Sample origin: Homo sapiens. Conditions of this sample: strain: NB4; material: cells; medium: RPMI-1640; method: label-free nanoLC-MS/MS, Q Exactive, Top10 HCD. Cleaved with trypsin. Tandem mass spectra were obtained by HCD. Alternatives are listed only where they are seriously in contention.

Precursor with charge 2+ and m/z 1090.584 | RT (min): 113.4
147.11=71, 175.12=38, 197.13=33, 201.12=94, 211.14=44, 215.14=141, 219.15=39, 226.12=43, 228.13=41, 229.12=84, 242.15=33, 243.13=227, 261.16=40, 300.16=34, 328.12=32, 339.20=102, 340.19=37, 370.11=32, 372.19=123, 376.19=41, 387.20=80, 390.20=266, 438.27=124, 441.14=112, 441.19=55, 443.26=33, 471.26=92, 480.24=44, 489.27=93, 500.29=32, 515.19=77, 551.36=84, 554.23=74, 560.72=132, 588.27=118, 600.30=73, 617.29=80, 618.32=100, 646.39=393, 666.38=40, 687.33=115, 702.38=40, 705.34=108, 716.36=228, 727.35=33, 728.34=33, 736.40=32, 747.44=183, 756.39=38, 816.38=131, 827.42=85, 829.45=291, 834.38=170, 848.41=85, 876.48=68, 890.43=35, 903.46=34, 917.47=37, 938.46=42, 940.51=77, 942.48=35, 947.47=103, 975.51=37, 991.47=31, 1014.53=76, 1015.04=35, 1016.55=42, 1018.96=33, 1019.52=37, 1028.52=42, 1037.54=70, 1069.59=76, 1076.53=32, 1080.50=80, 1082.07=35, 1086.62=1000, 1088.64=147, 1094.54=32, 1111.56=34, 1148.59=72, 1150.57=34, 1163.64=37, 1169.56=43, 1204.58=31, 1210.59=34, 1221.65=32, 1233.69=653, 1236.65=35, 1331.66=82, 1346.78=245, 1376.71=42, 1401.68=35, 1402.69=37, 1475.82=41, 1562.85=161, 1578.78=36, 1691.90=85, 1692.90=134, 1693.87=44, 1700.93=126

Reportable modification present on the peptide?
Yes - deamidation on Q5.

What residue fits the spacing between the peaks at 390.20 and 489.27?
The two peaks differ by 99.07; this matches valine (V), residue mass 99.07.

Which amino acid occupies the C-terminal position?
Lysine, K.

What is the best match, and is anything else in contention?
ELFVQ(deam)SEIFPLETPAFAIK (99%)

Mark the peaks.
147.11: y1
646.39: y6
747.44: y7
876.48: y8
1086.62: y10
1233.69: y11
1346.78: y12
1475.82: y13
1562.85: y14
1691.90: y15
243.13: b2
390.20: b3
489.27: b4
618.32: b5
705.34: b6
834.38: b7
947.47: b8
1094.54: b9
1069.59: y10-17
372.19: b3-18
471.26: b4-18
600.30: b5-18
687.33: b6-18
816.38: b7-18
1076.53: b9-18
215.14: a2
1082.07: p-17^2
201.12: int VQ(deam)-28
211.14: int PL
229.12: int VQ(deam)
261.16: int LF
340.19: int PLE
376.19: int FVQ(deam)
387.20: int PAFA
500.29: int PAFAI
1692.90: y15 13C

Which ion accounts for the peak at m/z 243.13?
The ion at m/z 243.13 is b2, corresponding to the first 2 residues (EL), charge 1+.

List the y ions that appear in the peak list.
y1, y6, y7, y8, y10, y11, y12, y13, y14 and y15.